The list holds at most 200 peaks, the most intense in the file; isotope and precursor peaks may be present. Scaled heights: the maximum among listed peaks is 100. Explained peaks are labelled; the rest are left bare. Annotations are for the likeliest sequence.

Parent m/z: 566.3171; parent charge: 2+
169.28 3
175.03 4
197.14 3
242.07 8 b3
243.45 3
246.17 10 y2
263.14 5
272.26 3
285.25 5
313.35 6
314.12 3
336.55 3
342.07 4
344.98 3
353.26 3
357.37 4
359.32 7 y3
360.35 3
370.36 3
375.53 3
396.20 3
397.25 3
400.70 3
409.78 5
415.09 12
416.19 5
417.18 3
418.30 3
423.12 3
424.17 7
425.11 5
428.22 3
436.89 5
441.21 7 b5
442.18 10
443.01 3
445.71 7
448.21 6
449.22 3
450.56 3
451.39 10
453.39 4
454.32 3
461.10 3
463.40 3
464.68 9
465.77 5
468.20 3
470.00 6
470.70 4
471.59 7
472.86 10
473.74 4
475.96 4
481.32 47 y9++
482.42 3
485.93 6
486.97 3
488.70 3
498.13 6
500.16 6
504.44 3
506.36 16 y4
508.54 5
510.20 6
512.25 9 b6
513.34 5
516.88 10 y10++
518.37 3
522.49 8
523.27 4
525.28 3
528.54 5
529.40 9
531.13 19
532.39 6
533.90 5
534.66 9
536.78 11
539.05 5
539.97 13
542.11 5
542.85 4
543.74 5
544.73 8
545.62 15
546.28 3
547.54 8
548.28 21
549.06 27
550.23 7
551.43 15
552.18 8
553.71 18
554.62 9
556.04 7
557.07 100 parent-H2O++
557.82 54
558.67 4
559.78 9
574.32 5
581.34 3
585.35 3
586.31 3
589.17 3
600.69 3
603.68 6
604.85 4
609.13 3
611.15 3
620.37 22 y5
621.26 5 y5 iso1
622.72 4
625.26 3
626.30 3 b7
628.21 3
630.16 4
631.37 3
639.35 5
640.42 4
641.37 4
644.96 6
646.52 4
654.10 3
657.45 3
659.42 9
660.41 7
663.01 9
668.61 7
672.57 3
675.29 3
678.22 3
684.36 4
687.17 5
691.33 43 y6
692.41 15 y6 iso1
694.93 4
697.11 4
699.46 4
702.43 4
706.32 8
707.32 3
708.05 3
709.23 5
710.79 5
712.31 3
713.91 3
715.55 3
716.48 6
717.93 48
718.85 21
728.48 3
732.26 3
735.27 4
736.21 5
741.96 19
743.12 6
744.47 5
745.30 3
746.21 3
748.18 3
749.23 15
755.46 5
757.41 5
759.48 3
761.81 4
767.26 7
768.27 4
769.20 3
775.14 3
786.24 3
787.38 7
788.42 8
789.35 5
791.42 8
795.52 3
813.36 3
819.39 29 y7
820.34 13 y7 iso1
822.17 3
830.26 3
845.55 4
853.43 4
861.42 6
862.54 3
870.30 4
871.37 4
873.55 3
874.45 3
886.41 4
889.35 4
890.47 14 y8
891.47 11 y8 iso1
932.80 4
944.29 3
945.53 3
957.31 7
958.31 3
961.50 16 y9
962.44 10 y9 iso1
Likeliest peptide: VAAAQANFLAR (very high)
Elemental formula: C50H82N16O14
Matched intensity: 27%
Backbone bonds with an ion: 9 of 10
Protein's organism: Ceratopteris richardii
Neutral mass: 1130.620 Da

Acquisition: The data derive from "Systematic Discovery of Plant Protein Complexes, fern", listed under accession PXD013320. The sample material stems from Ceratopteris richardii. enzyme=trypsin. The instrument was Orbitrap Fusion. Expect fragment mass errors of up to 0.5 m/z.